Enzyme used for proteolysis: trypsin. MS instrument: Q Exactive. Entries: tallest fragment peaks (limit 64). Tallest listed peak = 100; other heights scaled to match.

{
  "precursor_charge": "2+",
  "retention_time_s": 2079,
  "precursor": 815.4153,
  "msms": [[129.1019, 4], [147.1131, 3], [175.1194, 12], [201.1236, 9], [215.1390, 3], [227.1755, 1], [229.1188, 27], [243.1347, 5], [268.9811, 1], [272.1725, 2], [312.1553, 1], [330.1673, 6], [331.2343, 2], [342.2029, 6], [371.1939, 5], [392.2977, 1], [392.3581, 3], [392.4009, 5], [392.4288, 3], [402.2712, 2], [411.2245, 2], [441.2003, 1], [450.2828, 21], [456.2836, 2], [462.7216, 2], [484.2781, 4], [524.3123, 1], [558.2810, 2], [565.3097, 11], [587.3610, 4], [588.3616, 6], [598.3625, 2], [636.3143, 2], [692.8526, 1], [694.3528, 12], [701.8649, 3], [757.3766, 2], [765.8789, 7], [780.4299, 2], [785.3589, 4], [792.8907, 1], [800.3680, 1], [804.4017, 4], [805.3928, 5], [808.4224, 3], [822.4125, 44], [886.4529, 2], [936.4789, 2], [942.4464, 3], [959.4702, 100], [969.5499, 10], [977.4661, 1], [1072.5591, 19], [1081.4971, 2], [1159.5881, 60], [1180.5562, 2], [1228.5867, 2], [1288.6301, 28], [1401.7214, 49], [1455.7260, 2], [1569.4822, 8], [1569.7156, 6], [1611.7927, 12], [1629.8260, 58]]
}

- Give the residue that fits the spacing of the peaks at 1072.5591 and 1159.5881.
  It works out to 87.0290, which fits serine (S) (residue mass 87.0320).

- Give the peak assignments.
  y1 = 175.1194, a2 = 201.1236, int(EL-CO) = 215.1390, b2 = 229.1188, int(EL) = 243.1347, int(LES-H2O) = 312.1553, int(LES) = 330.1673, b3 = 342.2029, y3 = 450.2828, b5 = 558.2810, y4 = 565.3097, y11-NH3^2+ = 692.8526, y5 = 694.3528, y12-NH3^2+ = 757.3766, y12^2+ = 765.8789, a7 = 780.4299, y6-H2O = 804.4017, y6-NH3 = 805.3928, b7 = 808.4224, y6 = 822.4125, b8 = 936.4789, y7-NH3 = 942.4464, y7 = 959.4702, y8 = 1072.5591, y9 = 1159.5881, b10 = 1180.5562, y10 = 1288.6301, y11 = 1401.7214, b12 = 1455.7260, precursor = 1629.8260

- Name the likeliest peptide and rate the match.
  VELESLHQEDFKR
Match probability: 0.99

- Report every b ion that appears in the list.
  b2, b3, b5, b7, b8, b10 and b12.

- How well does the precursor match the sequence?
  The deviation from the calculated m/z of 815.4152 is +0.1 ppm.

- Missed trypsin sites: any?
  The enzyme failed to cut after K12, giving a count of 1.

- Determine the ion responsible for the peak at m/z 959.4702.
  m/z: 959.4702 | Ion: y7 | Description: the last 7 residues (HQEDFKR), charge 1+